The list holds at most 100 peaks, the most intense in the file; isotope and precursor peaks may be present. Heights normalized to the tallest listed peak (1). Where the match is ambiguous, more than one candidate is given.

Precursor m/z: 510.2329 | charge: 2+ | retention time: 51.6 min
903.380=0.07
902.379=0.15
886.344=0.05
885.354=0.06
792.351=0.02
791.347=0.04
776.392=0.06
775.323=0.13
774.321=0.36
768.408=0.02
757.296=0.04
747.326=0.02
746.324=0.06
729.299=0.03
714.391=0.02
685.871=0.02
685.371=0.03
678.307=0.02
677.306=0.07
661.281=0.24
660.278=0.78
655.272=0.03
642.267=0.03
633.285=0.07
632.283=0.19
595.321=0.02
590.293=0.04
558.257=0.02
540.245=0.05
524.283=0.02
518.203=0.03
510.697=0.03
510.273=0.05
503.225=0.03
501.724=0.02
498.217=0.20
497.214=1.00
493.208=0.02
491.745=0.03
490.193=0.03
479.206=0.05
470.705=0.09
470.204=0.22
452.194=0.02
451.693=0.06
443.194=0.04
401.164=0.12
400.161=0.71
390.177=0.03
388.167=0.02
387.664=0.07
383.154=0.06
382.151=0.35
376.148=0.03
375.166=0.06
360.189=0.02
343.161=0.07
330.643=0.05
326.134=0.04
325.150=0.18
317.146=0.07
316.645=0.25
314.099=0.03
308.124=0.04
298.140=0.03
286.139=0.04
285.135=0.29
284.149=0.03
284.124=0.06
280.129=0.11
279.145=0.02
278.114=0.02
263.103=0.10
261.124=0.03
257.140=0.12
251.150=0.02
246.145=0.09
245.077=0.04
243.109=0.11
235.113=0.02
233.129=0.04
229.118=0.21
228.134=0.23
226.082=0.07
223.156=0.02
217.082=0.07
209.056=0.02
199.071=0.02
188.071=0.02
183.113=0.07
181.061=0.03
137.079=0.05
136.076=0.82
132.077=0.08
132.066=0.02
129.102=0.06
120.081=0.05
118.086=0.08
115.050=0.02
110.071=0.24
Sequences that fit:
1) HFDPYNQV (almost certain)
Modified residues: none
Calculated mass: 1018.4508 Da
Backbone bonds with an ion: 6 of 7
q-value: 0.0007
Protein: Cytochrome P450 1A2 (CYP1A2, P05177)
Protein's organism: Homo sapiens
Observed mass: 1018.451 Da
Ions assigned:
imm. H: 110.07
y1: 118.09
imm. F: 120.08
imm. Y: 136.08
imm. Y 13C: 137.08
y2-H2O: 228.13
y2-NH3: 229.12
int(PY-CO): 233.13
int(NQ): 243.11
y2: 246.15
a2: 257.14
int(PY): 261.12
int(FD): 263.10
int(YN): 278.11
b2: 285.14
b2 13C: 286.14
b5²⁺: 330.64
y3-NH3: 343.16
y3: 360.19
int(PYN): 375.17
int(DPY): 376.15
b3-H2O: 382.15
b3-H2O 13C: 383.15
b6²⁺: 387.66
b6²⁺ 13C: 388.17
b3: 400.16
b3 13C: 401.16
b7²⁺: 451.69
b7²⁺ 13C: 452.19
b4-H2O: 479.21
int(DPYN): 490.19
b4: 497.21
b4 13C: 498.22
prec-NH3²⁺: 501.72
int(PYNQ): 503.23
a5: 632.28
a5 13C: 633.29
b5-H2O: 642.27
b5: 660.28
b5 13C: 661.28
a6: 746.32
a6 13C: 747.33
b6-NH3: 757.30
b6: 774.32
b6 13C: 775.32
b7-NH3: 885.35
b7: 902.38
b7 13C: 903.38

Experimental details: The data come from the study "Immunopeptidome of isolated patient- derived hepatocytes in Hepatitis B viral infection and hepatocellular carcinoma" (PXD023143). The material is from Homo sapiens. Sample details: extract: HLA-I bound peptides (immunoprecipitation). These peptides were analyzed without prior protease digestion. These are HCD spectra acquired on Orbitrap Fusion Lumos.